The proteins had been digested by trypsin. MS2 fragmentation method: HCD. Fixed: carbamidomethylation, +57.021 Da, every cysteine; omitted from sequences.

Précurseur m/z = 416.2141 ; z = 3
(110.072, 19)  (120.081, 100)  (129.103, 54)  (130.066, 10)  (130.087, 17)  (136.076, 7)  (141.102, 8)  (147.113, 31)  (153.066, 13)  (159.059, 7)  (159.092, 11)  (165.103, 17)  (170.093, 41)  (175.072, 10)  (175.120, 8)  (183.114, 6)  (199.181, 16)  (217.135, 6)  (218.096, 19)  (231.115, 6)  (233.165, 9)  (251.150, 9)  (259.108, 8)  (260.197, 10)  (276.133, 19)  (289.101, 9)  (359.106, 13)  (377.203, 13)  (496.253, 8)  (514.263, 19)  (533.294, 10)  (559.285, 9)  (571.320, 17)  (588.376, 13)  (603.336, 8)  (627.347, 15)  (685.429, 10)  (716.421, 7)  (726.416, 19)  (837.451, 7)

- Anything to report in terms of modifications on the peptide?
  No.

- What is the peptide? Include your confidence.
  - NMFQVIHTEK (prob. 99%)

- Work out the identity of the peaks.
  110.072 Imm-H; 120.081 Imm-F; 129.103 y(1)-H2O; 130.087 y(1)-NH3; 147.113 y(1); 218.096 a(2); 251.150 int IH; 276.133 int FQ; 377.203 y(3); 496.253 y(4)-H2O; 514.263 y(4); 627.347 y(5); 726.416 y(6); 837.451 y(7)-NH3

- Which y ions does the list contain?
  y1, y3, y4, y5 and y6.

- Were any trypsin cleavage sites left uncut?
  None were missed.

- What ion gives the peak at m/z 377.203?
  The ion observed at m/z 377.203 is y(3). It represents the last 3 residues (TEK), charge 1+.

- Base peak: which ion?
  m/z 120.081, ion Imm-F, the immonium ion of phenylalanine.